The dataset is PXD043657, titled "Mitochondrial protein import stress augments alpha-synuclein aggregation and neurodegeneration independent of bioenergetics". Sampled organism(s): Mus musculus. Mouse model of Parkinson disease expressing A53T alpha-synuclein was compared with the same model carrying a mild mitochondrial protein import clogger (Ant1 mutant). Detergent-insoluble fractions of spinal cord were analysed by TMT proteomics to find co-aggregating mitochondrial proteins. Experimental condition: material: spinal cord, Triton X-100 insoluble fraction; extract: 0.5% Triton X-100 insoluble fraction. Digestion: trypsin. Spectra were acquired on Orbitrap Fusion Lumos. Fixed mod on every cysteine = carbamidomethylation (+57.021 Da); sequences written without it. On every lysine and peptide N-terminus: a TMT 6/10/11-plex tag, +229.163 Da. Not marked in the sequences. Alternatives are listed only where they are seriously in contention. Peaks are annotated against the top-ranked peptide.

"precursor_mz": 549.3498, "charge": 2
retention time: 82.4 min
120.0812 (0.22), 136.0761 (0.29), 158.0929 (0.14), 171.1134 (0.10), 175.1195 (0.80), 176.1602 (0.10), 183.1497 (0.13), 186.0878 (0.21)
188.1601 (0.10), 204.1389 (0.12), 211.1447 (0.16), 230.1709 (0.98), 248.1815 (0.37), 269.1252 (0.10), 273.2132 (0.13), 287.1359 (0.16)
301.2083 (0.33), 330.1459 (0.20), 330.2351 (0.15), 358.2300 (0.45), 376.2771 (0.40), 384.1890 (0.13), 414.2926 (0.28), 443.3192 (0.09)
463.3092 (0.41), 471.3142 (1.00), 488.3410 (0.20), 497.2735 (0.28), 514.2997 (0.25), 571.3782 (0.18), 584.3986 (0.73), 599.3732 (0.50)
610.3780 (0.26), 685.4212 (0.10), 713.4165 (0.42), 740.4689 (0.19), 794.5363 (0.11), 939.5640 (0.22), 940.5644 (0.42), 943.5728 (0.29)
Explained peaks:
158.09: y1-NH3
175.12: y1
230.17: whole tag
287.14: y2-NH3
330.24: a1
358.23: b1
443.32: a2
471.31: b2
497.27: y4-NH3
514.30: y4
584.40: b3
740.47: y6
794.54: b5
Interpretation: QLLPLER
Confidence: 0.99
Runners-up: -
Calculated monoisotopic mass: 1096.6807 Da | Precursor error: +3.9 ppm | Cleavages seen: 5 of 6 | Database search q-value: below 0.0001 | Taxon: Mus musculus | Order not shown by the fragments: P4-L5